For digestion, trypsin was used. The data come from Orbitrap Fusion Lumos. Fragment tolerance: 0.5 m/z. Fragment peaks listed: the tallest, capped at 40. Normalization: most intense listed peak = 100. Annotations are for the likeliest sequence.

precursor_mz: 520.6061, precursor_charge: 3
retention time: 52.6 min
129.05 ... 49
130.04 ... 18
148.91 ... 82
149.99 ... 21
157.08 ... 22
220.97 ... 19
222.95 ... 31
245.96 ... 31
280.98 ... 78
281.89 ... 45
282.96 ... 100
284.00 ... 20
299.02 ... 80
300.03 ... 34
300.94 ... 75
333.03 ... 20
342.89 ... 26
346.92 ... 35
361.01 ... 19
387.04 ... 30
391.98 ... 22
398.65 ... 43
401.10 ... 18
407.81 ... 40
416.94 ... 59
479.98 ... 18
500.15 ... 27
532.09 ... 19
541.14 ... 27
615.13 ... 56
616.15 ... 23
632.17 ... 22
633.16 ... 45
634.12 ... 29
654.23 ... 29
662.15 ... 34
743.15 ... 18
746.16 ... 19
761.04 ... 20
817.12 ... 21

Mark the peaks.
mz,ion
129.05,a1 or y1-H2O
333.03,y3
387.04,b3
391.98,y11^3
407.81,b7^2
500.15,b4
532.09,y5
541.14,b10-H2O^2
615.13,b5
616.15,b5+i
633.16,y6
743.15,b6
746.16,y7

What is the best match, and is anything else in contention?
RDDLDKAITAQEGK
Assignment confidence: near certain, 99%

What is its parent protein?
Spectrin alpha chain, erythrocytic 1 (SPTA1, P02549), residues 1436 to 1449.

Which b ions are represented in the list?
b3, b4, b5, b6 and b7.